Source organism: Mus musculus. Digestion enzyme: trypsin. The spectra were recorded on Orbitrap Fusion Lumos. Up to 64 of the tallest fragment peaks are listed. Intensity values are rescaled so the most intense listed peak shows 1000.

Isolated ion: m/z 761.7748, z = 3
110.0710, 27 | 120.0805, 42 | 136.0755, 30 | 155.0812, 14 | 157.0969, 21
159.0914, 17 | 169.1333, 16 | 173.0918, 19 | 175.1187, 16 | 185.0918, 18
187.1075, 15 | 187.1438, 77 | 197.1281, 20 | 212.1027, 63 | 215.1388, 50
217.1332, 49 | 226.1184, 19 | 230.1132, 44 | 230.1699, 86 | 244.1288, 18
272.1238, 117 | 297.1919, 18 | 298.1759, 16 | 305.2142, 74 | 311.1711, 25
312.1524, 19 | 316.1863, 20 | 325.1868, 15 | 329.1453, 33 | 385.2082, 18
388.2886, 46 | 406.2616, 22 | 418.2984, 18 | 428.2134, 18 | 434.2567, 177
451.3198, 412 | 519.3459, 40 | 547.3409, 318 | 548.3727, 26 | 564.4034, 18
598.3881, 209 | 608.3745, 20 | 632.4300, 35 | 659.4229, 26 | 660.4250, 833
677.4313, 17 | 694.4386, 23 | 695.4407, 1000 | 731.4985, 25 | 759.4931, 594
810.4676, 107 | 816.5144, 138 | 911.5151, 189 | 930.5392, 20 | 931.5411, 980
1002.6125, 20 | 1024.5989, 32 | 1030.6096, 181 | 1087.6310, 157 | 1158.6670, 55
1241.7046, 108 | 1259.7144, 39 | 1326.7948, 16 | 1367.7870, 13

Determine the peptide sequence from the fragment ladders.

At charge 3+, a precursor m/z of 761.7748 gives a neutral mass of 2282.303 Da.

y-ion ladder, read starting at the C-terminus, from H2O plus a proton (19.018):
y1 451.3198: +432.3020 = K(+304.21)
y2 598.3881: +147.0683 = F
y3 695.4407: +97.0526 = P
y4 810.4676: +115.0269 = D
y5 911.5151: +101.0475 = T
y6 1024.5989: +113.0838 = L/I
Taking the last y ion from MH+ leaves 1258.71 = residues not identified by this step

b-ion series, N-terminus onward, starting at 1.007 (a proton):
b1 434.2567: +433.2494 = E with the terminal +304.21
b2 547.3409: +113.0842 = L/I
b3 660.4250: +113.0841 = L/I
b4 759.4931: +99.0681 = V
b5 816.5144: +57.0213 = G
b6 931.5411: +115.0267 = D
b7 1030.6096: +99.0685 = V
b8 1087.6310: +57.0214 = G
b9 1158.6670: +71.0360 = A
b10 1259.7144: +101.0474 = T

The matched peptide is [TMTpro]-EILVGDVGATITDPFK[TMTpro], calculated mass 2282.302 Da. The steps do not tell L from I, so the letters chosen there are not shown by the ladders.

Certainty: near certain, 99%
Peak identities:
695.4407: y3
931.5411: b6
660.4250: b3
759.4931: b4
451.3198: y1
547.3409: b2
598.3881: y2
911.5151: y5
1030.6096: b7
434.2567: b1
1087.6310: b8
816.5144: b5
272.1238: VGD internal
1241.7046: b10-H2O
810.4676: y4
187.1438: TI-CO internal
305.2142: intact tag
212.1027: GAT-H2O internal
1158.6670: b9
215.1388: TI internal
230.1132: GAT internal
120.0805: imm. F
519.3459: a2
1259.7144: b10
632.4300: a3
329.1453: GDVG internal
1024.5989: y6
731.4985: a4
406.2616: a1
157.0969: VG internal
1002.6125: a7
316.1863: TIT internal
197.1281: TI-H2O internal
173.0918: AT internal
385.2082: LVGD internal
677.4313: y3-H2O
298.1759: TIT-H2O internal
155.0812: AT-H2O internal